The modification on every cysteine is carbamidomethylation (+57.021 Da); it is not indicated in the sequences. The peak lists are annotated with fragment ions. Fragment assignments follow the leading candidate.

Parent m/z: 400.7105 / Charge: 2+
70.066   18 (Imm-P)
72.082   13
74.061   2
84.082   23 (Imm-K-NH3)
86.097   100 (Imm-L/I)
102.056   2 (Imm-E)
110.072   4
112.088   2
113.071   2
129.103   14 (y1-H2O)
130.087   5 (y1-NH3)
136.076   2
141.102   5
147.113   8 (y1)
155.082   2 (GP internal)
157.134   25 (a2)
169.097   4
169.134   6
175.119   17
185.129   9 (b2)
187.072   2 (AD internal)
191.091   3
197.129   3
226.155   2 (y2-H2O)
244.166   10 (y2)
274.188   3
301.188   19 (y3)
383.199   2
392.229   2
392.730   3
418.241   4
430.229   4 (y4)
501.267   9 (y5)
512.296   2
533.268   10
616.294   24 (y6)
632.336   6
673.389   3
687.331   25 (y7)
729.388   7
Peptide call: LADAEGPK
Certainty: secure, 99%
Modified residues: none; Theoretical neutral mass: 799.4076 Da; Bond coverage: 7 of 7; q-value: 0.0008; Protein: Pyruvate dehydrogenase E1 component (aceE1, A0ABY3Z6V9); Observed mass: 799.406 Da

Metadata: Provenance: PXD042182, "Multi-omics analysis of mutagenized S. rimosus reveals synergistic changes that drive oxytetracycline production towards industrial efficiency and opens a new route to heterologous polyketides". Origin (species): Streptomyces rimosus subsp. rimosus. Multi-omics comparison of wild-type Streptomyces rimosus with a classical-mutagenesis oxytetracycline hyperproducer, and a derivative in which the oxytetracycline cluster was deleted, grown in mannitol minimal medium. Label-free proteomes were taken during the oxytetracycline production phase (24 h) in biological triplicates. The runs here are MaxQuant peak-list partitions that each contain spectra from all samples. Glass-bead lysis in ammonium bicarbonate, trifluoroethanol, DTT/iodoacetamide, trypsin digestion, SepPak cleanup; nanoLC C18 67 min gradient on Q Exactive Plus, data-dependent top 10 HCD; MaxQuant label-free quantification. Sample conditions: material: cells. The digest was prepared with trypsin. Processing: isotope clusters collapsed and converted to charge 1; other peaks left as measured.